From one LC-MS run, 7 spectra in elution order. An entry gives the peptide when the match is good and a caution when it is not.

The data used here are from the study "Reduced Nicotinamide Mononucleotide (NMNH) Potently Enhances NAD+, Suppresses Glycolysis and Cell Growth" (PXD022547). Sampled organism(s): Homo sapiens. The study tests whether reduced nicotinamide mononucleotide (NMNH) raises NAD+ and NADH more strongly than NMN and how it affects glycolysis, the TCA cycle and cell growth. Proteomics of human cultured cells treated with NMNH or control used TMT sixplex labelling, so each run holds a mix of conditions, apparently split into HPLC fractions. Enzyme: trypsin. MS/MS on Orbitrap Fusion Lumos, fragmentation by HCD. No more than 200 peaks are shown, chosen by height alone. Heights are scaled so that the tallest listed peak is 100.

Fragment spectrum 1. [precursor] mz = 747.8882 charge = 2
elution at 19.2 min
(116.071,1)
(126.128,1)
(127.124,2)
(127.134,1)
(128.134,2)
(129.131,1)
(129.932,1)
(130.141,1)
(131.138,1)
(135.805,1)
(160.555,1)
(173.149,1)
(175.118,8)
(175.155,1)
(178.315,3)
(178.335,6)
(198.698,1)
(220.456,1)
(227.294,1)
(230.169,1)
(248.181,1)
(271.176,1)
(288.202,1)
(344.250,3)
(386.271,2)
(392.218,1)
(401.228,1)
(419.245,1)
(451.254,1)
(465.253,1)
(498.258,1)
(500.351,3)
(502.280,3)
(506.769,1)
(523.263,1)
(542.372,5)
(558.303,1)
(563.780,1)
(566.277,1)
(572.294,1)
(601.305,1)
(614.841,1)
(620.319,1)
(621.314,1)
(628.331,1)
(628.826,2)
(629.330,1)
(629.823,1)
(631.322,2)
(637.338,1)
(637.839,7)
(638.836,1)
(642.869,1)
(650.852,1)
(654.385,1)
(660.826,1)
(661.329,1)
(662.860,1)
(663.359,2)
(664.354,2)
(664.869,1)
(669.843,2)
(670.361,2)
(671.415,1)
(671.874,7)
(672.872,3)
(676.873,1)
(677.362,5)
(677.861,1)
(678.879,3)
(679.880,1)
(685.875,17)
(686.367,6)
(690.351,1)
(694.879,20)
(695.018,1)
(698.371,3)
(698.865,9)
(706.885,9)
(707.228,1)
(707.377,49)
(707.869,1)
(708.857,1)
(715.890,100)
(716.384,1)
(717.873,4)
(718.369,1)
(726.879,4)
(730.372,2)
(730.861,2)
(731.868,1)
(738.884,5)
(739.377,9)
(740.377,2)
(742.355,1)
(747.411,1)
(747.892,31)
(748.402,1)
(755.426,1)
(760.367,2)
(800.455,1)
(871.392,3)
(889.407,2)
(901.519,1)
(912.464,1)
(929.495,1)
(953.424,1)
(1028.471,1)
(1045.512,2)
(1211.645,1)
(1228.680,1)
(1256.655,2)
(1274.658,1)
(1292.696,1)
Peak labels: 126.128 (reporter ion); 127.124 (reporter ion); 127.134 (reporter ion); 128.134 (reporter ion); 129.131 (reporter ion); 130.141 (reporter ion); 131.138 (reporter ion); 175.118 (y1); 230.169 (cleaved tag); 271.176 (y2-NH3); 288.202 (y2); 386.271 (b1); 392.218 (b4-NH3++); 419.245 (y3); 465.253 (b5++); 502.280 (y4-CH4SO); 542.372 (b2); 566.277 (y4); 631.322 (y5-CH4SO); 654.385 (b3-NH3); 660.826 (b8++); 661.329 (b8++ 13C); 671.415 (b3); 715.890 (precursor-CH4SO++); 738.884 (precursor-H2O++); 739.377 (precursor-NH3++); 747.892 (precursor++); 760.367 (y6-CH4SO); 800.455 (b4); 889.407 (y7-CH4SO); 912.464 (b5-NH3); 929.495 (b5); 1045.512 (y8-CH4SO); 1256.655 (b8-CH4SO)
Putative peptide: [TMT6plex]-RREEEM[Oxidation]MIR (prob. 0.80) / [TMT6plex]-RREEEMM[Oxidation]IR (prob. 0.05)
Positional isomers that this scan does not fully resolve.

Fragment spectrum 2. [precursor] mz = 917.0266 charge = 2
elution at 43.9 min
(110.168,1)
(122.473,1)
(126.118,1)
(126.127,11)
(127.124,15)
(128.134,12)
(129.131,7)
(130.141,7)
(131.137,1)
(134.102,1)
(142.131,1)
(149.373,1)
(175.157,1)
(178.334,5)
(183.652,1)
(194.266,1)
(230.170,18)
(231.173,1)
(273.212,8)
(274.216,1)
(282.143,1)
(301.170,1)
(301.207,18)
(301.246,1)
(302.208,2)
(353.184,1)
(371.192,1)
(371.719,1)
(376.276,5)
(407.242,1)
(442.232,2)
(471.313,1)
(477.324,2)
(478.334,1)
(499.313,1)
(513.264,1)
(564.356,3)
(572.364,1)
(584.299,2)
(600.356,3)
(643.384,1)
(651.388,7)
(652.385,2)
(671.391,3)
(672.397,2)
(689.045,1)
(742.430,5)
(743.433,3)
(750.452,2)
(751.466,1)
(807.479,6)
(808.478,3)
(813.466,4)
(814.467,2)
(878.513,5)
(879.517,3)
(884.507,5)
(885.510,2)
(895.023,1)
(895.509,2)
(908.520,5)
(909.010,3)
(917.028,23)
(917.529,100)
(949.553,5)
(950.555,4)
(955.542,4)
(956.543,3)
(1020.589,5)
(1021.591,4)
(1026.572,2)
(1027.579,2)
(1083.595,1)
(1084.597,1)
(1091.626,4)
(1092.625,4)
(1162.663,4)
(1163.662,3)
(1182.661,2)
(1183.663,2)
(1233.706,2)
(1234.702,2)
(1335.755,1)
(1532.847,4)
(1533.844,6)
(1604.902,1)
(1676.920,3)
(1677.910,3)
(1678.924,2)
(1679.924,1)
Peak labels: 126.118 (reporter ion); 126.127 (reporter ion); 127.124 (reporter ion); 128.134 (reporter ion); 129.131 (reporter ion); 130.141 (reporter ion); 131.137 (reporter ion); 230.170 (cleaved tag); 231.173 (cleaved tag 13C); 273.212 (a1); 274.216 (a1 13C); 301.207 (b1); 302.208 (b1 13C); 371.192 (PTTA internal); 376.276 (y1); 442.232 (PTTAA internal); 471.313 (a3); 477.324 (y2); 499.313 (b3); 513.264 (PTTAAA internal); 564.356 (y3); 572.364 (a4); 600.356 (b4); 651.388 (y4); 652.385 (y4 13C); 671.391 (b5); 672.397 (b5 13C); 742.430 (b6); 743.433 (b6 13C); 750.452 (y5); 807.479 (y6); 808.478 (y6 13C); 813.466 (b7); 814.467 (b7 13C); 878.513 (y7); 879.517 (y7 13C); 884.507 (b8); 885.510 (b8 13C); 908.520 (precursor-NH3++); 917.028 (precursor++); 949.553 (y8); 950.555 (y8 13C); 955.542 (b9); 956.543 (b9 13C); 1020.589 (y9); 1021.591 (y9 13C); 1026.572 (b10); 1027.579 (b10 13C); 1083.595 (b11); 1084.597 (b11 13C); 1091.626 (y10); 1092.625 (y10 13C); 1162.663 (y11); 1163.662 (y11 13C); 1182.661 (b12); 1183.663 (b12 13C); 1233.706 (y12); 1234.702 (y12 13C); 1532.847 (y15); 1533.844 (y15 13C)
Putative peptide: [TMT6plex]-APTTAAAAAAGVSSTK[TMT6plex] (prob. 0.99)

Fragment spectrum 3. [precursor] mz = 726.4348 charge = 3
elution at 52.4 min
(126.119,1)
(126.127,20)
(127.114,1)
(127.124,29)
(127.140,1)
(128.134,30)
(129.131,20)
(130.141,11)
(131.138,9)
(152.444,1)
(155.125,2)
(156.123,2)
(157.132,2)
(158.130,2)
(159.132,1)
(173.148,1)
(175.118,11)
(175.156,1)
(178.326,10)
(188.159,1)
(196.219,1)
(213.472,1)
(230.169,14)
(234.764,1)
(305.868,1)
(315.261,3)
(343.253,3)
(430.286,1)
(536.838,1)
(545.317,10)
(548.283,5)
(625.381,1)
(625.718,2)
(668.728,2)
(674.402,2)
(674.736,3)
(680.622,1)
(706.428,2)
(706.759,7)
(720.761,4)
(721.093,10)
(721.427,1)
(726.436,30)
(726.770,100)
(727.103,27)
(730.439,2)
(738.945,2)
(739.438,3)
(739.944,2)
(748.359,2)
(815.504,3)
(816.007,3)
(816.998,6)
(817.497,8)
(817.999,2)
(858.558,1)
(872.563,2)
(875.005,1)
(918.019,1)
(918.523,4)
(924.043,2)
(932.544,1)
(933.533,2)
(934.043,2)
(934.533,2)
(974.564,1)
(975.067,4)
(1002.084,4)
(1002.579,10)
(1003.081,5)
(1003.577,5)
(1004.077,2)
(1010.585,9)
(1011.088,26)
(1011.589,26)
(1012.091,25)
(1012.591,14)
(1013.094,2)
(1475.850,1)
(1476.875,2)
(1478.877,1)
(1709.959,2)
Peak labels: 126.119 (reporter ion); 126.127 (reporter ion); 127.124 (reporter ion); 128.134 (reporter ion); 129.131 (reporter ion); 130.141 (reporter ion); 131.138 (reporter ion); 175.118 (y1); 230.169 (cleaved tag); 315.261 (a1); 343.253 (b1); 430.286 (b2); 536.838 (b6++); 545.317 (b3); 548.283 (y4); 720.761 (precursor-NH3+++); 726.436 (precursor+++); 748.359 (y6); 815.504 (b9++); 816.007 (b9++ 13C); 816.998 (y10++); 817.497 (y10++ 13C); 817.999 (y10++ 13C2); 918.019 (y12++); 1002.084 (b12++)
Putative peptide: [TMT6plex]-LSDK[TMT6plex]GLK[TMT6plex]AELMER (prob. 0.99)

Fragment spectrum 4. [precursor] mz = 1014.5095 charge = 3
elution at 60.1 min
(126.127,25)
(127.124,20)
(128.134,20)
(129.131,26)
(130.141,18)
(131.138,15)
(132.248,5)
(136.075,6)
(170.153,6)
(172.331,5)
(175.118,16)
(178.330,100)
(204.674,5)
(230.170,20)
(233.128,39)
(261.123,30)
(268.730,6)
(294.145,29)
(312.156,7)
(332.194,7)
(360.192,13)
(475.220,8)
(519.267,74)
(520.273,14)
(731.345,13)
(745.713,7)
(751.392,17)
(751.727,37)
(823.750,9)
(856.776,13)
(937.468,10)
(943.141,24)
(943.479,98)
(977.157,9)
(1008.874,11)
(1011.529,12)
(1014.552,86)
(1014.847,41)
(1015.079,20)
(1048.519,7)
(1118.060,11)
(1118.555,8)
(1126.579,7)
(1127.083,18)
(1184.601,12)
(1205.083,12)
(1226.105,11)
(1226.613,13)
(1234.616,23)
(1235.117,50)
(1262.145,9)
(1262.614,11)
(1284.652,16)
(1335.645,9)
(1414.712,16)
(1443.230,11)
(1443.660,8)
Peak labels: 126.127 (reporter ion); 127.124 (reporter ion); 128.134 (reporter ion); 129.131 (reporter ion); 130.141 (reporter ion); 131.138 (reporter ion); 136.075 (imm. Y); 175.118 (y1); 230.170 (cleaved tag); 294.145 (b3-H2O); 312.156 (b3); 360.192 (PYV internal); 475.220 (b4); 519.267 (y4); 520.273 (y4 13C); 731.345 (y6); 943.141 (y23+++); 1011.529 (y16++); 1118.060 (y18-NH3++); 1118.555 (y18-NH3++ 13C); 1126.579 (y18++); 1127.083 (y18++ 13C); 1226.105 (y20-NH3++); 1226.613 (y20-NH3++ 13C); 1234.616 (y20++); 1235.117 (y20++ 13C); 1262.145 (b21++)
Putative peptide: [Acetyl]-ATPYVTDETGGK[TMT6plex]YIASTQRPDGTWR (prob. 0.90)

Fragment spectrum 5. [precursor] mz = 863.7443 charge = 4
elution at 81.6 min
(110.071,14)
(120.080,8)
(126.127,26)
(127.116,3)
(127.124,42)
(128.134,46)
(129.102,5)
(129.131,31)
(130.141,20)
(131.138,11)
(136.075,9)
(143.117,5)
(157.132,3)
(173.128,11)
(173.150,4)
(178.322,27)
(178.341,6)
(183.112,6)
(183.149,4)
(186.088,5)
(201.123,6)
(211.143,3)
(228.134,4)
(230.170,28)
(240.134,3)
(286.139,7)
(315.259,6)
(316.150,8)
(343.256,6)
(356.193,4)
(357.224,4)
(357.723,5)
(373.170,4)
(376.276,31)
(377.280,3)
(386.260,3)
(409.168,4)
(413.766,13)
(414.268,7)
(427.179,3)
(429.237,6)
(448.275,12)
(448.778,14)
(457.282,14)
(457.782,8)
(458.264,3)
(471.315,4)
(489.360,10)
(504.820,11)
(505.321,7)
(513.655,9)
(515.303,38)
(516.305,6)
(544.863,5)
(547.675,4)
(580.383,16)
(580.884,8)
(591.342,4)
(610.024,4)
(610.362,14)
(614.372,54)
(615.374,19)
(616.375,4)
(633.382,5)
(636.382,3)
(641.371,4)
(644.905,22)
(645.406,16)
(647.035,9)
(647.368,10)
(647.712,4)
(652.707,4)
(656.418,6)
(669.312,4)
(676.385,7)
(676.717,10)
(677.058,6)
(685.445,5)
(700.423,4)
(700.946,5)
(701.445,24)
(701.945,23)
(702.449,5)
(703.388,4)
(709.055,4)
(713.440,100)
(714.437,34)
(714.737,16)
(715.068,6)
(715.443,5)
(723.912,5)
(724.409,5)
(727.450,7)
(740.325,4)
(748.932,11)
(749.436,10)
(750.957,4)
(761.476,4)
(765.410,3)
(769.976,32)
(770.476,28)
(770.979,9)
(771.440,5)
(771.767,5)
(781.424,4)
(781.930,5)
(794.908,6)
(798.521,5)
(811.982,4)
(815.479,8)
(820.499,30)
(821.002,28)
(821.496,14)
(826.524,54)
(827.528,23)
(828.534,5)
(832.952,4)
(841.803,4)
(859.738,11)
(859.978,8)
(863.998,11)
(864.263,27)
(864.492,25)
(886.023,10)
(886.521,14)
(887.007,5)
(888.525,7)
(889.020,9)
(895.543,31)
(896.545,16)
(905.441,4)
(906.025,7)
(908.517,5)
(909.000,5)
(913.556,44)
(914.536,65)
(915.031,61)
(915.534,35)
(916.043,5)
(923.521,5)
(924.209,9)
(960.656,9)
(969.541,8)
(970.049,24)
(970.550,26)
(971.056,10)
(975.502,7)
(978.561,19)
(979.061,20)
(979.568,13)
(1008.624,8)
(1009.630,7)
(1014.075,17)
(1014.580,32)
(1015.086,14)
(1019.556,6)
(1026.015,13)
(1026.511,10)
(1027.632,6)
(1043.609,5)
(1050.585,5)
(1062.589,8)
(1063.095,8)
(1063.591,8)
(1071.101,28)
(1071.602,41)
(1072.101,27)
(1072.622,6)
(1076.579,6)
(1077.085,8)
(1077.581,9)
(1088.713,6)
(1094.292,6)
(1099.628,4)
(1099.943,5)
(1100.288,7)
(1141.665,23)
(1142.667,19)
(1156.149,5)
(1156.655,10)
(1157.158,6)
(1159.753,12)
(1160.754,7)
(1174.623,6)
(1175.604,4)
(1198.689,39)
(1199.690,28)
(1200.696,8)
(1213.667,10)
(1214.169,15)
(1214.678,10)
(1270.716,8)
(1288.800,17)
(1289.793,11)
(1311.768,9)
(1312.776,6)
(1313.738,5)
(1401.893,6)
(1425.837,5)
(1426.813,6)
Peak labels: 110.071 (imm. H); 126.127 (reporter ion); 127.124 (reporter ion); 128.134 (reporter ion); 129.131 (reporter ion); 130.141 (reporter ion); 131.138 (reporter ion); 173.128 (LS-CO internal); 183.112 (LS-H2O internal); 186.088 (NA internal); 201.123 (LS internal); 228.134 (IN internal); 230.170 (cleaved tag); 286.139 (IDG internal); 315.259 (a1); 316.150 (SID internal); 343.256 (b1); 356.193 (GINA internal); 373.170 (SIDG internal); 376.276 (y1); 377.280 (y1 13C); 427.179 (GMTH internal); 429.237 (LSID internal); 489.360 (y2); 513.655 (y9+++); 515.303 (b3); 516.305 (b3 13C); 544.863 (y5++); 580.383 (y6++); 580.884 (y6++ 13C); 610.024 (y12+++); 614.372 (b4); 615.374 (b4 13C); 616.375 (b4 13C2); 644.905 (y7++); 645.406 (y7++ 13C); 652.707 (y13+++); 676.385 (y14+++); 676.717 (y14+++ 13C); 685.445 (a5); 701.445 (y8++); 701.945 (y8++ 13C); 702.449 (y8++ 13C2); 713.440 (b5); 714.437 (b5 13C); 715.443 (b5 13C2); 769.976 (y9++); 770.476 (y9++ 13C); 770.979 (y9++ 13C2); 811.982 (y10-NH3++); 820.499 (y10++); 821.002 (y10++ 13C); 821.496 (y10++ 13C2); 826.524 (b6); 827.528 (b6 13C); 828.534 (b6 13C2); 886.023 (y11++); 886.521 (y11++ 13C); 895.543 (b7-H2O); 896.545 (b7-H2O 13C); 906.025 (y12-NH3++); 913.556 (b7); 914.536 (y12++); 915.031 (y12++ 13C); 915.534 (y12++ 13C2); 916.043 (y12++ 13C3); 960.656 (y4); 970.049 (y13-NH3++); 970.550 (y13-NH3++ 13C); 971.056 (y13-NH3++ 13C2); 978.561 (y13++); 979.061 (y13++ 13C); 979.568 (y13++ 13C2); 1008.624 (b8-H2O); 1009.630 (b8-H2O 13C); 1014.075 (y14++); 1014.580 (y14++ 13C); 1015.086 (y14++ 13C2); 1062.589 (y15-NH3++); 1063.095 (y15-NH3++ 13C); 1063.591 (y15-NH3++ 13C2); 1071.101 (y15++); 1071.602 (y15++ 13C); 1072.101 (y15++ 13C2); 1088.713 (y5); 1141.665 (b9); 1142.667 (b9 13C); 1156.149 (y17++); 1156.655 (y17++ 13C); 1157.158 (y17++ 13C2); 1159.753 (y6); 1160.754 (y6 13C); 1198.689 (b10); 1199.690 (b10 13C); 1200.696 (b10 13C2); 1213.667 (y18++); 1214.169 (y18++ 13C); 1214.678 (y18++ 13C2); 1288.800 (y7); 1289.793 (y7 13C); 1311.768 (b11); 1312.776 (b11 13C); 1313.738 (y20++); 1401.893 (y8)
Putative peptide: [TMT6plex]-IGDVVLSIDGINAQGMTHLEAQNK[TMT6plex]IK[TMT6plex] (prob. 0.99)

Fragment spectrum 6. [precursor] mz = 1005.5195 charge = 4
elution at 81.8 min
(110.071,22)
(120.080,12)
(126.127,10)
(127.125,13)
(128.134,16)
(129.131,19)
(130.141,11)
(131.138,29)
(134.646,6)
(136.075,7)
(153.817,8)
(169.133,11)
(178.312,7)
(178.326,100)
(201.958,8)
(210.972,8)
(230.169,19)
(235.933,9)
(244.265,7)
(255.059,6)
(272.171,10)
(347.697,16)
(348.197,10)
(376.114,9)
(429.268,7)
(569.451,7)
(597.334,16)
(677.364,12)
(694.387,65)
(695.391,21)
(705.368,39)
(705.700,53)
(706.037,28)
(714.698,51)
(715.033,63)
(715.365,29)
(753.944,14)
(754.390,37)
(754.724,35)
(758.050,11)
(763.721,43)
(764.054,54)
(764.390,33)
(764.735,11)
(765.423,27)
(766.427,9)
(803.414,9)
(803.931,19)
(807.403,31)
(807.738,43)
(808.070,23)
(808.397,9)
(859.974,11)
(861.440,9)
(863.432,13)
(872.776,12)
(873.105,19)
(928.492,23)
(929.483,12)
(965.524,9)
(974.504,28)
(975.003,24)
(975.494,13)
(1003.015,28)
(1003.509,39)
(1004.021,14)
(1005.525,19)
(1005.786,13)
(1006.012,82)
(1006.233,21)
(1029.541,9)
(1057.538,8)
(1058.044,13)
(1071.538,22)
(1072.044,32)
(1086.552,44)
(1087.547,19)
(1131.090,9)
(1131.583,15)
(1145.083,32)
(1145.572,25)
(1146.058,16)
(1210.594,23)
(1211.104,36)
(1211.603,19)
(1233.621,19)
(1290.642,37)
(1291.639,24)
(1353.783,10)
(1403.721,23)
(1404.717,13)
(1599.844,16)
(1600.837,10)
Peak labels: 110.071 (imm. H); 120.080 (imm. F); 126.127 (reporter ion); 127.125 (reporter ion); 128.134 (reporter ion); 129.131 (reporter ion); 130.141 (reporter ion); 131.138 (reporter ion); 136.075 (imm. Y); 230.169 (cleaved tag); 272.171 (y2); 347.697 (y6++); 348.197 (y6++ 13C); 597.334 (y5); 677.364 (y6-NH3); 694.387 (y6); 695.391 (y6 13C); 714.698 (b14+++); 715.033 (b14+++ 13C); 715.365 (b14+++ 13C2); 763.721 (b15+++); 764.054 (b15+++ 13C); 764.390 (b15+++ 13C2); 765.423 (y7); 766.427 (y7 13C); 807.403 (b16+++); 807.738 (b16+++ 13C); 808.070 (b16+++ 13C2); 808.397 (b16+++ 13C3); 859.974 (b10++); 872.776 (b18+++); 873.105 (b18+++ 13C); 928.492 (y8); 929.483 (b20+++); 965.524 (b12-H2O++); 974.504 (b12++); 975.003 (b12++ 13C); 1003.015 (b13++); 1003.509 (b13++ 13C); 1029.541 (y9); 1071.538 (b14++); 1072.044 (b14++ 13C); 1086.552 (y10); 1087.547 (y10 13C); 1145.083 (b15++); 1210.594 (b16++); 1211.104 (b16++ 13C); 1211.603 (b16++ 13C2); 1233.621 (y11); 1290.642 (y12); 1291.639 (y12 13C); 1403.721 (y13); 1404.717 (y13 13C); 1599.844 (y15); 1600.837 (y15 13C)
Putative peptide: [TMT6plex]-MDPK[TMT6plex]YQRVELNDGHFMPVLGFGTYAPPEVPR (prob. 0.99)

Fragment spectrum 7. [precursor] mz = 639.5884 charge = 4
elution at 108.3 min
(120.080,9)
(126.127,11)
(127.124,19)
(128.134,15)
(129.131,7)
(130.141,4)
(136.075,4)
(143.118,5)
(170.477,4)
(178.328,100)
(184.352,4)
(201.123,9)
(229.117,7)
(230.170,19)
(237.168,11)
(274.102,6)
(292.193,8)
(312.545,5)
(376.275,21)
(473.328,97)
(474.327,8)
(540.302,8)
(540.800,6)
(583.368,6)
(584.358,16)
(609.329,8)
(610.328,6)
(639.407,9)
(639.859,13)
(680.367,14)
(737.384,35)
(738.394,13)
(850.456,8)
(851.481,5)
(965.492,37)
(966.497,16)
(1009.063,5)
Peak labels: 120.080 (imm. F); 126.127 (reporter ion); 127.124 (reporter ion); 128.134 (reporter ion); 129.131 (reporter ion); 130.141 (reporter ion); 201.123 (ID-CO internal); 229.117 (ID internal); 230.170 (cleaved tag); 237.168 (y2++); 274.102 (ASD internal); 376.275 (y1); 473.328 (y2); 474.327 (y2 13C); 584.358 (y3-NH3); 609.329 (b3); 680.367 (b4); 737.384 (b5); 738.394 (b5 13C); 850.456 (b6); 965.492 (b7); 966.497 (b7 13C)
Putative peptide: [TMT6plex]-MFTAGIDLMDMASDILQPK[TMT6plex] (prob. 0.90)